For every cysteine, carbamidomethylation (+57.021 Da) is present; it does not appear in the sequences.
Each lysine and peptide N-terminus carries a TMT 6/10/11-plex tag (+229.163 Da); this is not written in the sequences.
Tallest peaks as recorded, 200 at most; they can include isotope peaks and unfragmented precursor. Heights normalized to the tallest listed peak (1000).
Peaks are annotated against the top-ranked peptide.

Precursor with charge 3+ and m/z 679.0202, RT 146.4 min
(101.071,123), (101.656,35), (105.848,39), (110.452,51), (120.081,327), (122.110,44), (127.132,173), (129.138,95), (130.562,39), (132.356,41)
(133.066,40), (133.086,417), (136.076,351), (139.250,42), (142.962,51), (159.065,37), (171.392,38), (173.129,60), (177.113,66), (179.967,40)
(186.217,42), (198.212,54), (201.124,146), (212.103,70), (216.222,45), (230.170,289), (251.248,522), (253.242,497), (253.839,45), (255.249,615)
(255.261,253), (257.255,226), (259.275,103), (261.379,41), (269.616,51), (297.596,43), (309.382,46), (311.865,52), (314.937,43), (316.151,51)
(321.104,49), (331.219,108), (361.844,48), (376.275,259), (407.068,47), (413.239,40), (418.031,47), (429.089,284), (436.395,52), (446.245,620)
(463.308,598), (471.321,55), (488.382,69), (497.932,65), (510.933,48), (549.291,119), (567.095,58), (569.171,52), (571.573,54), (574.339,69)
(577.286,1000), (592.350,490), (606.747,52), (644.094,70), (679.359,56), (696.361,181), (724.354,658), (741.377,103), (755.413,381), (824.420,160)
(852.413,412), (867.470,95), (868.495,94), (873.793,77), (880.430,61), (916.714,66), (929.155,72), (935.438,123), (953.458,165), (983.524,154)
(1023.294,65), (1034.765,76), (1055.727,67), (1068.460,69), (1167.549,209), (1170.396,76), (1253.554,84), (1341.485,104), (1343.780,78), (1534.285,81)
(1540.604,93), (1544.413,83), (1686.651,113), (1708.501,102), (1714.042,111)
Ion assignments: 101.071 = Q immonium, 120.081 = F immonium, 127.132 = reporter ion, 129.138 = reporter ion, 136.076 = Y immonium, 173.129 = int TV-CO, 201.124 = int TV, 230.170 = intact tag, 316.151 = int TVD, 331.219 = b1, 376.275 = y1, 446.245 = b2, 463.308 = y2, 549.291 = a3, 574.339 = y3-H2O, 577.286 = b3, 592.350 = y3, 696.361 = a4, 724.354 = b4, 755.413 = y4, 824.420 = a5, 852.413 = b5, 868.495 = y5, 953.458 = b6, 983.524 = y6, 1167.549 = b8
Call: TDMFQTVDLYESK (99%)
Formula: C85[13C]8H145N17[15N]2O29S; Theoretical neutral mass: 2034.0385 Da; Matched intensity: 52%; Backbone bonds with an ion: 12 of 12; Observed mass: 2034.039 Da; Residues the ladder does not order: none

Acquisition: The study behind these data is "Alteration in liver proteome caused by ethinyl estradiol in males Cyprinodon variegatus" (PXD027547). The sample was obtained from Cyprinodon variegatus. The sample: run type: fraction series; material: liver; sex: male; TMT mix: 5 ethinyl estradiol 100 ng/L pools and 5 solvent control (DMSO) pools; time: 7 days exposure. Proteins were digested with trypsin. Which instrument? LTQ Orbitrap Elite.